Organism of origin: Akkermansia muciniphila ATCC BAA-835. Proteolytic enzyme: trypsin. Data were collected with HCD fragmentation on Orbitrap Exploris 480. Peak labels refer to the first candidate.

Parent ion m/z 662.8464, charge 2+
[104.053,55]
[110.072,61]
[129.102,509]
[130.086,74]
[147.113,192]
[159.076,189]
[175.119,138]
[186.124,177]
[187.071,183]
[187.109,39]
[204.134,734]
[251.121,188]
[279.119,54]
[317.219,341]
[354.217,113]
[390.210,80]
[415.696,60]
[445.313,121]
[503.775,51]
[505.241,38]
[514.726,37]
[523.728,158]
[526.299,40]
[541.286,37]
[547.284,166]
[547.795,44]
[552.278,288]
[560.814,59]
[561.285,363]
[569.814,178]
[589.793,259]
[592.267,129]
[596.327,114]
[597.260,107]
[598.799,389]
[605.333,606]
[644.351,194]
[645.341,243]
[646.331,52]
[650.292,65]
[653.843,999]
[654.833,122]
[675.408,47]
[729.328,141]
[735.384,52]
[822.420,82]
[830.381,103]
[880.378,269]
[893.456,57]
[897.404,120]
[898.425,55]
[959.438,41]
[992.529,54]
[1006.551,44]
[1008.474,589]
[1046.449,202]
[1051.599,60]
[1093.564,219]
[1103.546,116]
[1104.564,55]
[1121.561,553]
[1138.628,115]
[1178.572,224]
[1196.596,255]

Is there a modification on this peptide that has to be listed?
None.

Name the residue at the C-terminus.
Lysine, written K.

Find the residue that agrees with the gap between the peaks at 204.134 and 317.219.
The gap equals 113.085 and corresponds to leucine or isoleucine (L/I), which has a residue mass of 113.084.

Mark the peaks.
mz,ion
147.113,y1 +K
204.134,y2 +G
317.219,y3 +L
445.313,y4 +K
675.408,y6 +TE
1051.599,y9 +GYR
526.299,y9^2
1138.628,y10 +S
569.814,y10^2
605.333,y11^2 +A
187.071,b2 +DA
650.292,b6
880.378,b8 +TE
1008.474,b9 +K
1121.561,b10 +L
561.285,b10^2
1178.572,b11 +G
589.793,b11^2
129.102,y1-H2O
130.086,y1-NH3
186.124,y2-H2O
187.109,y2-NH3
560.814,y10-H2O^2
596.327,y11-H2O^2
1103.546,b10-H2O
552.278,b10-H2O^2
159.076,a2
1093.564,a10
653.843,parent-H2O^2

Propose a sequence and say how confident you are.
1. DASGYRTEKLGK | 0.99

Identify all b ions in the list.
b2, b6, b8, b9, b10 and b11.

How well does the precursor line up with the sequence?
The computed m/z is 662.8464; the error is therefore 0.0 ppm.

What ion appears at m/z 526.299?
m/z 526.299: y9^2, the last 9 residues (GYRTEKLGK), charge 2+.